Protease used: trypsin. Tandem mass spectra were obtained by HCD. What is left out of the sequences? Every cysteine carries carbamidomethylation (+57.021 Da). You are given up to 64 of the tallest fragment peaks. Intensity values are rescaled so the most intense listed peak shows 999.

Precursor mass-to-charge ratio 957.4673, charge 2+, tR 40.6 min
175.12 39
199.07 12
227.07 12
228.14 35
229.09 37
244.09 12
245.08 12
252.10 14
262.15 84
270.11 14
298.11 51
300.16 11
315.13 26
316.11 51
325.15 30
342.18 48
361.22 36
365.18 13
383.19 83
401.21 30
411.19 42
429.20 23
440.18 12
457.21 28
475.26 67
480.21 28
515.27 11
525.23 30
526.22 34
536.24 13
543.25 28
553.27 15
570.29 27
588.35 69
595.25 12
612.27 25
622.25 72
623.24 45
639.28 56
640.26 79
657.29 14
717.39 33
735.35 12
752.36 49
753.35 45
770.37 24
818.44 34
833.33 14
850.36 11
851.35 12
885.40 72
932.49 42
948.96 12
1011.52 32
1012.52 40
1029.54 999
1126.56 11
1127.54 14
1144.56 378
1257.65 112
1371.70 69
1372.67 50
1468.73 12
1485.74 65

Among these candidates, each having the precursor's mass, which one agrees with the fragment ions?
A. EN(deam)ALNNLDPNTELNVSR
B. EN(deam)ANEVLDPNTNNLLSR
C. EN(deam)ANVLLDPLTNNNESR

A - EN(deam)ALNNLDPNTELNVSR.

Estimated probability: 0.99
Peak annotations: y(1)+ = 175.12 | y(2)+ = 262.15 | y(3)+ = 361.22 | y(4)+ = 475.26 | y(5)+ = 588.35 | y(6)+ = 717.39 | y(7)+ = 818.44 | y(8)+ = 932.49 | y(9)+ = 1029.54 | y(9)++ = 515.27 | y(10)+ = 1144.56 | y(11)+ = 1257.65 | y(12)+ = 1371.70 | y(13)+ = 1485.74 | b(2)+ = 245.08 | b(3)+ = 316.11 | b(4)+ = 429.20 | b(5)+ = 543.25 | b(6)+ = 657.29 | b(7)+ = 770.37 | b(8)+ = 885.40 | y(9)-H2O+ = 1011.52 | y(9)-NH3+ = 1012.52 | y(10)-H2O+ = 1126.56 | y(10)-NH3+ = 1127.54 | b(2)-H2O+ = 227.07 | b(3)-H2O+ = 298.11 | b(4)-H2O+ = 411.19 | b(5)-H2O+ = 525.23 | b(5)-NH3+ = 526.22 | b(6)-H2O+ = 639.28 | b(6)-NH3+ = 640.26 | b(7)-H2O+ = 752.36 | b(7)-NH3+ = 753.35 | a(4)+ = 401.21 | p-NH3++ = 948.96 | LN internal = 228.14 | NN internal = 229.09 | N(deam)AL internal = 300.16 | LNN internal = 342.18 | NNLD internal = 457.21